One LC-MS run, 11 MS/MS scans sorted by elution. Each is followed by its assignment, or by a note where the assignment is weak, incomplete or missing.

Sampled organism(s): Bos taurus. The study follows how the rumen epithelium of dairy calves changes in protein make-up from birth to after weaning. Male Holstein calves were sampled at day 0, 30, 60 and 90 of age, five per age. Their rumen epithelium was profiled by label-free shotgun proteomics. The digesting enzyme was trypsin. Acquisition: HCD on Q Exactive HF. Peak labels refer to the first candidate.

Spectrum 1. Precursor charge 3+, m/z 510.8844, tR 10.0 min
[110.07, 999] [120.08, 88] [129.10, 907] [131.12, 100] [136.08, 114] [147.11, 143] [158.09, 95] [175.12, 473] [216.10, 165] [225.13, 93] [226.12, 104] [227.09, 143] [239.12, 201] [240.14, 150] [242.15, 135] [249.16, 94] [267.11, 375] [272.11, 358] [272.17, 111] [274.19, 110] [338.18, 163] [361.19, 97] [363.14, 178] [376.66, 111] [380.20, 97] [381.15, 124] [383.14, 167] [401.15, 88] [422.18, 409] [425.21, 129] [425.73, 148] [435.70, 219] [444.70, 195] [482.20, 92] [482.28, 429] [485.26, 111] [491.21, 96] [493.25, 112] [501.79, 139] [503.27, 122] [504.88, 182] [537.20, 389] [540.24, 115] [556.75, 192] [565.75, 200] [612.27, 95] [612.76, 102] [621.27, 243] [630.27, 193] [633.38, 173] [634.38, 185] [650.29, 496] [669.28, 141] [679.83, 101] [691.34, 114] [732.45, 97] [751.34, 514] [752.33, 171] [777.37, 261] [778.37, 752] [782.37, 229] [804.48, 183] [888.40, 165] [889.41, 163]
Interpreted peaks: imm(H) at 110.07; y1-NH3 at 158.09; y1 at 175.12; internal HT at 239.12; b2 at 272.11; b3-H2O at 383.14; b3 at 401.15; y3 at 422.18; y7-H2O^2+ at 435.70; y7^2+ at 444.70; parent-H2O^3+ at 504.88; y4 at 537.20; y10-H2O^2+ at 556.75; y10^2+ at 565.75; y11-H2O^2+ at 621.27; y11^2+ at 630.27; y5 at 650.29; y6 at 751.34; y7 at 888.40
Likeliest peptide: C(pyrocam)KEGGQHTLDSC(cam)R - 0.75; else another sequence or form - 0.25

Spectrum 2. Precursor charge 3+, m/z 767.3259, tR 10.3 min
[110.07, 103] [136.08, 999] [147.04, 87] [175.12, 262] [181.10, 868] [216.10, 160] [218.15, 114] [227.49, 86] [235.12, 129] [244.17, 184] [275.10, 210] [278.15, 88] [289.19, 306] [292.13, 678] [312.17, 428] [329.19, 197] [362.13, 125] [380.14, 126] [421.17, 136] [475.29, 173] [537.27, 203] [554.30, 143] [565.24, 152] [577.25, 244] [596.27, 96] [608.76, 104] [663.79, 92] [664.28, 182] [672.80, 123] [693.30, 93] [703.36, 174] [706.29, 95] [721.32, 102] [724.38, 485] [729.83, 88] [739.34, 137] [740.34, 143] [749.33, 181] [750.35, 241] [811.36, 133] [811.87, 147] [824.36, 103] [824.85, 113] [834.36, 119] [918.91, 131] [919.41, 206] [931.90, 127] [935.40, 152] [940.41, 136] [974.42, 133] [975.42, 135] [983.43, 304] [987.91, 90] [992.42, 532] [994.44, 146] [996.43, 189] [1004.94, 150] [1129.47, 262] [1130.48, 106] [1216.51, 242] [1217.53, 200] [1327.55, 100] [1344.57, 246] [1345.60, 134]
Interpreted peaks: imm(H) at 110.07; imm(Y) at 136.08; y1 at 175.12; internal SQ at 216.10; b2-NH3 at 275.10; b2 at 292.13; b3 at 421.17; y10^2+ at 565.24; y5 at 577.25; y11^2+ at 608.76; y12-H2O^2+ at 663.79; y12-NH3^2+ at 664.28; y12^2+ at 672.80; y6 at 706.29; y14-NH3^2+ at 824.36; y7 at 834.36; y16-NH3^2+ at 931.90; y8 at 935.40; y16^2+ at 940.41; y9-H2O at 974.42; y9-H2O 13C at 975.42; y9 at 992.42; y17-NH3^2+ at 996.43; y17^2+ at 1004.94; y10 at 1129.47; y11 at 1216.51; y12-NH3 at 1327.55; y12 at 1344.57
Likeliest peptide: YQESQYR(cit)QSHGTQEGC(cam)ANR - 0.90

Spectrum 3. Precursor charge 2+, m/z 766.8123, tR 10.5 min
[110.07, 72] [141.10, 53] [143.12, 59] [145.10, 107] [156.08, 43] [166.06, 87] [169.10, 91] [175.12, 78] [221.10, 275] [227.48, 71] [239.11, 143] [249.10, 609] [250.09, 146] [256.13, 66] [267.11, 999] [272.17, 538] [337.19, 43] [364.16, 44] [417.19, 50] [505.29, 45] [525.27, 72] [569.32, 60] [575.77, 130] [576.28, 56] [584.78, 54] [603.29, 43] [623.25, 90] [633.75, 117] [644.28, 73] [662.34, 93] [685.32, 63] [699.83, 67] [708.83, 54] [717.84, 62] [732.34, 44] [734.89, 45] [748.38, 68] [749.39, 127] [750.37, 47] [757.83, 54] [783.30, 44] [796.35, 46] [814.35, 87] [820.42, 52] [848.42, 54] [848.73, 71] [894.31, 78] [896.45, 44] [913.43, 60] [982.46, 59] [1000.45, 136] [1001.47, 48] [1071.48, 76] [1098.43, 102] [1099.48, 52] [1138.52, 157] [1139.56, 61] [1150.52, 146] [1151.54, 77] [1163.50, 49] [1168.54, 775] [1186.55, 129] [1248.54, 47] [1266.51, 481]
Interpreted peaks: imm(H) at 110.07; internal PA-CO at 141.10; internal PA at 169.10; y1 at 175.12; a2 at 239.11; b2-H2O at 249.10; b2 at 267.11; y2 at 272.17; b3 at 364.16; b4-H2O at 417.19; y5-H3PO4 at 525.27; y11-H3PO4^2+ at 584.78; b6-H2O at 603.29; y5 at 623.25; y11^2+ at 633.75; y6-H3PO4 at 685.32; parent-H3PO4^2+ at 717.84; y7-H3PO4 at 814.35; y7-H2O at 894.31; y8-H3PO4 at 913.43; y9-H3PO4 at 1000.45; y10-H3PO4 at 1071.48; y9 at 1098.43; y11-H3PO4 at 1168.54; y11 at 1266.51
Likeliest peptide: EHPASVEC(cam)PSS(ph)PR - 0.95

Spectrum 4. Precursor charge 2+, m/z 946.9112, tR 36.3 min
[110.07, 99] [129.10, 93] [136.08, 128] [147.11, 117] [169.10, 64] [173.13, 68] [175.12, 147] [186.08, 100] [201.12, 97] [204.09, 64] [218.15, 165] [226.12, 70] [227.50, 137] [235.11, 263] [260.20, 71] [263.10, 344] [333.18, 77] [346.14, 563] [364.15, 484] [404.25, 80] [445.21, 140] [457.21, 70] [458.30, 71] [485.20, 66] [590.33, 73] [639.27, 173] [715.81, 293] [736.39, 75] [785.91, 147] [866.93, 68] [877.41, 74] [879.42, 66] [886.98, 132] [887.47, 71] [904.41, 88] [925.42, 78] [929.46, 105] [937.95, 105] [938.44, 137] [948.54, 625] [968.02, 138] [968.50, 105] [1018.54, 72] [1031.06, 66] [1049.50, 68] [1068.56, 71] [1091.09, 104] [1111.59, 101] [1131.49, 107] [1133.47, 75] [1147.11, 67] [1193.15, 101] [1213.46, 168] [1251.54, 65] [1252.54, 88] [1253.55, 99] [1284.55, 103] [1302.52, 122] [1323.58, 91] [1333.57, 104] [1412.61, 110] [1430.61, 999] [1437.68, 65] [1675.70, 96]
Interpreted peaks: y1-H2O at 129.10; y1 at 147.11; y2-NH3 at 201.12; y2 at 218.15; internal PQ at 226.12; a2 at 235.11; b2 at 263.10; y3 at 333.18; b3-H2O at 346.14; b3 at 364.15; b4-H2O at 445.21; y13^2+ at 715.81; y8-H2O at 925.42; y10 at 1131.49; y12 at 1333.57; y13-H2O at 1412.61; y13 at 1430.61; b15 at 1675.70
Likeliest peptide: DFTVPSDTSSPQFEDAK, carrying a sodium ion in place of a proton (+21.982 Da) at an undetermined site - 0.90

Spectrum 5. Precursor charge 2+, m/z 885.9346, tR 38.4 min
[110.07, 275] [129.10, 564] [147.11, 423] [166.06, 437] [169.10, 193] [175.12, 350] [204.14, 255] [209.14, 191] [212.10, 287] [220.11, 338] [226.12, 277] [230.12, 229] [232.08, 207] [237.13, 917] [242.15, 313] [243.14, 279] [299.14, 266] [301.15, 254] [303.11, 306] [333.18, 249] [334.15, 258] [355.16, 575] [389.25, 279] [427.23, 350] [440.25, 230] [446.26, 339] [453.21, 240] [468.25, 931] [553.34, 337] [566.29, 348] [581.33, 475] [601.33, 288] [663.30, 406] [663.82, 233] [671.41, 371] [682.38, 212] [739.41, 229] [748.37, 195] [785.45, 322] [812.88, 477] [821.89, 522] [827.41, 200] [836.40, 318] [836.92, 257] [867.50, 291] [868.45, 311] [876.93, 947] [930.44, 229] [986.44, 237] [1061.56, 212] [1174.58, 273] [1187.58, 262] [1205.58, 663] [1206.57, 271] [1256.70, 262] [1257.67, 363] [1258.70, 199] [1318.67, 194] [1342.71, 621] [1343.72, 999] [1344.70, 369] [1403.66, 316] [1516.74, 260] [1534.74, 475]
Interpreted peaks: imm(H) at 110.07; y1-H2O at 129.10; y1 at 147.11; a2 at 209.14; b2 at 237.13; y3 at 333.18; y4 at 446.26; b4 at 453.21; b5 at 566.29; b12^2+ at 663.30; b14^2+ at 748.37; y7 at 785.45; b15^2+ at 812.88; y15-H2O^2+ at 827.41; y15^2+ at 836.40; parent-H2O^2+ at 876.93; b9 at 986.44; y11-H2O at 1187.58; y11 at 1205.58; y12 at 1318.67; y14-H2O at 1516.74; y14 at 1534.74
Likeliest peptide: VHSELPGEVPLELGEK + a calcium ion in place of two protons (+37.947 Da) (site open) - 0.90

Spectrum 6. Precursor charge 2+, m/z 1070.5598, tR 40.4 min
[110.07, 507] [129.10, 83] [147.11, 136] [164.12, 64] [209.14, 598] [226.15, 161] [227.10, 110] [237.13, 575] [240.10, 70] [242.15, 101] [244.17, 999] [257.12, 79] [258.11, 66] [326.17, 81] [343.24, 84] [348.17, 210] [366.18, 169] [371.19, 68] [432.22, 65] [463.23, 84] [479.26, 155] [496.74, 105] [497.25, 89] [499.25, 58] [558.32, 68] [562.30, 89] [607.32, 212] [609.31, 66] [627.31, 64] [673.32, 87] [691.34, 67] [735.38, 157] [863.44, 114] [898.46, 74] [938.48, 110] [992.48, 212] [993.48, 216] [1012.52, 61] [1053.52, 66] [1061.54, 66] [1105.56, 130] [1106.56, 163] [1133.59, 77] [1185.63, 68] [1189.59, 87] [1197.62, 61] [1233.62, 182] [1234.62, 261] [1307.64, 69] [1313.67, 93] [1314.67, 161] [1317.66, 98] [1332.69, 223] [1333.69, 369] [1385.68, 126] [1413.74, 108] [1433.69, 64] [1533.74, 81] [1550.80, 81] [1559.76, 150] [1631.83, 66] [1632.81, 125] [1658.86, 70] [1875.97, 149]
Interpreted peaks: imm(H) at 110.07; b3-H2O at 348.17; b3 at 366.18; b6 at 607.32; b7 at 735.38; b11 at 1105.56; b11 13C at 1106.56; b13 at 1332.69; b13 13C at 1333.69; b15 at 1550.80
Likeliest peptide: LDHGALQALDARAFARC(cam)PR as its M+2 isotope - 0.75; else another sequence or form - 0.25

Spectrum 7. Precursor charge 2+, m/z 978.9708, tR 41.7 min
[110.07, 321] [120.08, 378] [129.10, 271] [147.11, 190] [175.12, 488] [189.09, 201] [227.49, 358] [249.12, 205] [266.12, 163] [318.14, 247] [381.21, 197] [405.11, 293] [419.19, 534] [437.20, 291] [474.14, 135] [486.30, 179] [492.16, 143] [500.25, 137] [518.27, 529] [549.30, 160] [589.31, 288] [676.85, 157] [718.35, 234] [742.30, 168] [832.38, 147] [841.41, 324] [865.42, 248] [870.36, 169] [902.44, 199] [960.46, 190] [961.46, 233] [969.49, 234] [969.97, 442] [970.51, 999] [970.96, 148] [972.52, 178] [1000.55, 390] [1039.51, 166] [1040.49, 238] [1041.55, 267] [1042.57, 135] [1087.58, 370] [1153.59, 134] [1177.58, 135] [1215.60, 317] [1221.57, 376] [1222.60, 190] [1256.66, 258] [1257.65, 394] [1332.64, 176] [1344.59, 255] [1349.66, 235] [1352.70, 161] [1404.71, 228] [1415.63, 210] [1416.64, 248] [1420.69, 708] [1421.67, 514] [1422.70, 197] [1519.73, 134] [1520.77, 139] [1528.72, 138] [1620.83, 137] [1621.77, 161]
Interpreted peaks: imm(H) at 110.07; imm(F) at 120.08; y1-H2O at 129.10; y1 at 147.11; b2 at 189.09; internal TF at 249.12; b3-H2O at 318.14; y3 at 381.21; b4-H2O at 419.19; b4 at 437.20; y4 at 518.27; y5 at 589.31; y6 at 718.35; b8-NH3 at 832.38; y7 at 865.42; b9-H2O at 960.46; b9-H2O 13C at 961.46; parent-H2O^2+ at 969.49; parent-NH3^2+ at 969.97; y10 at 1221.57; y11-NH3 at 1332.64; y11 at 1349.66; y12 at 1420.69; b13-NH3 at 1421.67; y13 at 1519.73; y14 at 1620.83
Likeliest peptide: STFTVAQNELFEAHYAK as its M+1 isotope - 0.80; else STFTVAQ(deam)NELFEAHYAK - 0.10; else another sequence or form - 0.10
A deamidated peptide is hard to tell from a heavier isotope of the unmodified one.

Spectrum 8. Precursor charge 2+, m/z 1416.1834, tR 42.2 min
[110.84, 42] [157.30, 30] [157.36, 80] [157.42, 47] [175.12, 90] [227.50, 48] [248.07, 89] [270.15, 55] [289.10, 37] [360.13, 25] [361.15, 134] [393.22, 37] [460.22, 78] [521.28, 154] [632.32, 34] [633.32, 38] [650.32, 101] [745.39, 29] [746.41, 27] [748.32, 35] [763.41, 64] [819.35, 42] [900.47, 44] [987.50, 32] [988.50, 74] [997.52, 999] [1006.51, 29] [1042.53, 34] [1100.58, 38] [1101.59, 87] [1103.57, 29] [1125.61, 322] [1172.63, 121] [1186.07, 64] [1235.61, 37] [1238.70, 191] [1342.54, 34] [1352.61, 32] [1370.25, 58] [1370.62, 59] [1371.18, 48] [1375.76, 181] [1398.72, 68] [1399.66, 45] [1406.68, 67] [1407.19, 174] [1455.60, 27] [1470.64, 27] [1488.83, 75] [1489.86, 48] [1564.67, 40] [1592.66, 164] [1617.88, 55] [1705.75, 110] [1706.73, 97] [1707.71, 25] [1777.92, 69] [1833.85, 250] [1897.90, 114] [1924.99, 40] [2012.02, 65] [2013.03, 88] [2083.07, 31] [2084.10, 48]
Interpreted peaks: y1 at 175.12; b2 at 248.07; internal C(cam)Q at 289.10; internal C(cam)QA at 360.13; b3 at 361.15; y3 at 393.22; b4 at 460.22; y5 at 521.28; y6-H2O at 632.32; y6-H2O 13C at 633.32; y6 at 650.32; y7-H2O at 745.39; b6 at 748.32; y7 at 763.41; b7 at 819.35; y8 at 900.47; y9 at 997.52; y17^2+ at 1006.51; y10 at 1125.61; y20^2+ at 1186.07; y21^2+ at 1235.61; y11 at 1238.70; b11 at 1342.54; y12 at 1375.76; parent-H2O^2+ at 1406.68; parent-NH3^2+ at 1407.19; b12 at 1455.60; y13 at 1488.83; a13 at 1564.67; b13 at 1592.66; y14 at 1617.88; b14 at 1705.75; y15 at 1777.92; b15 at 1833.85; y16 at 1924.99; y17 at 2012.02; y17 13C at 2013.03; y18 at 2083.07
Likeliest peptide: SC(cam)LVC(cam)QASFC(cam)ELHLKPHLEGAAFR as its M+1 isotope - 0.99

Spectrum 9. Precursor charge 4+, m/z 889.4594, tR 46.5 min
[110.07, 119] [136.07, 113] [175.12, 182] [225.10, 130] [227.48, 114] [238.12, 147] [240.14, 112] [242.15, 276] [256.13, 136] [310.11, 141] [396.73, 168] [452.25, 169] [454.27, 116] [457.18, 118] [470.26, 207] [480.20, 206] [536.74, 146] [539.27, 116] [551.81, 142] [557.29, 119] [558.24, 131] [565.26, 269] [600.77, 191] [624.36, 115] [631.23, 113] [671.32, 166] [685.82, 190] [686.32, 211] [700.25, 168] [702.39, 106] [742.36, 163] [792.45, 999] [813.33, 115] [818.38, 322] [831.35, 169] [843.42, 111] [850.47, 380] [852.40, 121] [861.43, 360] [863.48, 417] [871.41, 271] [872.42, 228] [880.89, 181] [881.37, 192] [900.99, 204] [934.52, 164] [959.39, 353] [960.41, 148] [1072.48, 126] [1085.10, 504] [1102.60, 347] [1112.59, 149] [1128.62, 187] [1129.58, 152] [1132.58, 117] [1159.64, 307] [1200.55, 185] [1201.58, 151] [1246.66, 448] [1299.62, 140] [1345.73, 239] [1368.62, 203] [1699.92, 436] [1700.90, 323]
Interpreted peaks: imm(H) at 110.07; y1 at 175.12; internal PAS-H2O at 238.12; internal PAA at 240.14; internal LQ at 242.15; internal PAS at 256.13; y7^2+ at 396.73; internal PTGVV at 454.27; internal PGTLT at 470.26; b9^2+ at 480.20; b10^2+ at 536.74; y11^2+ at 551.81; b11^2+ at 565.26; b12^2+ at 600.77; y5 at 624.36; b6 at 631.23; b7-H2O at 700.25; b15^2+ at 742.36; y7 at 792.45; b8-H2O at 813.33; b8 at 831.35; y18^2+ at 850.47; b9-H3PO4 at 861.43; y8 at 863.48; y19^2+ at 900.99; y9 at 934.52; b9 at 959.39; b10 at 1072.48; y23^2+ at 1085.10; y11 at 1102.60; y24^2+ at 1128.62; y12 at 1159.64; b12 at 1200.55; y13 at 1246.66; b13 at 1299.62; y14 at 1345.73; b14-H2O at 1368.62; y18 at 1699.92
Likeliest peptide: AHSS(ph)PASLQLGAVSPGTLTPTGVVSGPAAAPAAQHLR - 0.70; else AHS(ph)SPASLQLGAVSPGTLTPTGVVSGPAAAPAAQHLR - 0.25
Same sequence; the site is what is uncertain.

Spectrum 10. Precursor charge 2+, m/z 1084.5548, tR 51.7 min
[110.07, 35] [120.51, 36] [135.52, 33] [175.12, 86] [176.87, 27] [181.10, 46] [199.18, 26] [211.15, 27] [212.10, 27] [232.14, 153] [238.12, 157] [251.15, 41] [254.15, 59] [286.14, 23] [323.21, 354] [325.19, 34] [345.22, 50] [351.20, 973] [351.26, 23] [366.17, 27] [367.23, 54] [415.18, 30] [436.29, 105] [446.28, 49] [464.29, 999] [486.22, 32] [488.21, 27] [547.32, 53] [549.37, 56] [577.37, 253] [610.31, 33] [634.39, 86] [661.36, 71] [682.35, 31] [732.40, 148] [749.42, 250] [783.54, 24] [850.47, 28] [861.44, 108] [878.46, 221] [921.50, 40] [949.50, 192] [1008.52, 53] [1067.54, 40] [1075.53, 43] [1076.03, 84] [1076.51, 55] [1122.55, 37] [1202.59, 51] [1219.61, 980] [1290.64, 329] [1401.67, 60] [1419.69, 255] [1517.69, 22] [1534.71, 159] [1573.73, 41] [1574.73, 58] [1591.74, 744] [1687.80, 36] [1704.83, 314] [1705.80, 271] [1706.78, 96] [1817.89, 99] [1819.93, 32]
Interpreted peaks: y1 at 175.12; b2 at 181.10; internal PN at 212.10; y2 at 232.14; b3 at 238.12; internal LGD at 286.14; a4 at 323.21; y3 at 345.22; b4 at 351.20; internal LGDE at 415.18; a5 at 436.29; y4 at 446.28; b5 at 464.29; internal PNFE at 488.21; y5 at 547.32; a6 at 549.37; b6 at 577.37; y11^2+ at 610.31; b7 at 634.39; y6 at 661.36; y7 at 732.40; b8 at 749.42; a9 at 850.47; y8 at 861.44; b9 at 878.46; a10 at 921.50; b10 at 949.50; y9 at 1008.52; parent-H2O^2+ at 1075.53; parent-NH3^2+ at 1076.03; y10 at 1122.55; y11-NH3 at 1202.59; y11 at 1219.61; y12 at 1290.64; y13-H2O at 1401.67; y13 at 1419.69; y14-NH3 at 1517.69; y14 at 1534.71; y15-H2O at 1573.73; y15-NH3 at 1574.73; y15 at 1591.74; y16-NH3 at 1687.80; y16 at 1704.83; b17-NH3 at 1705.80; y17 at 1817.89
Likeliest peptide: (+26)-PGGLLLGDEAPNFEANTTIGR - 0.90

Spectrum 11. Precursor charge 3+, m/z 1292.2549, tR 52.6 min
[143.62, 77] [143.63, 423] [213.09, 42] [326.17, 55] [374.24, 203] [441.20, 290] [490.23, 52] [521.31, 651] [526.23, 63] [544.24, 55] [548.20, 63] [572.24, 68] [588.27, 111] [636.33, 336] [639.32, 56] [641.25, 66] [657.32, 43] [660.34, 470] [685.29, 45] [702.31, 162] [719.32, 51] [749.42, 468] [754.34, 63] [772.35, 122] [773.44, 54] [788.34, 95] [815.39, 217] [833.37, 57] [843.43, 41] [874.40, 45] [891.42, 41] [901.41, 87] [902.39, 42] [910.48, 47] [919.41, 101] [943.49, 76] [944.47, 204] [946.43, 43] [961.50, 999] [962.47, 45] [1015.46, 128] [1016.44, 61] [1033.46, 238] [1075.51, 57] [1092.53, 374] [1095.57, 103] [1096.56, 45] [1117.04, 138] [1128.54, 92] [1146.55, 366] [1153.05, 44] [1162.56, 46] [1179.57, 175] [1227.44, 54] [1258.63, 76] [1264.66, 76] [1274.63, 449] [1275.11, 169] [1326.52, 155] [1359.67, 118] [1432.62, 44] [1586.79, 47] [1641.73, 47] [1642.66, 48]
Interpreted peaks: y6 at 660.34; y7 at 773.44; y16^2+ at 843.43; y8 at 910.48; y11 at 1095.57; y21^2+ at 1117.04; b11 at 1227.44; y12 at 1258.63; y24^2+ at 1274.63; b12 at 1326.52; y13 at 1359.67; y15 at 1586.79
Likeliest peptide: DNKDGSC(cam)SAEYVPFAPGDYDVNITYGGAHIPGSPFR as its M+1 isotope - 0.90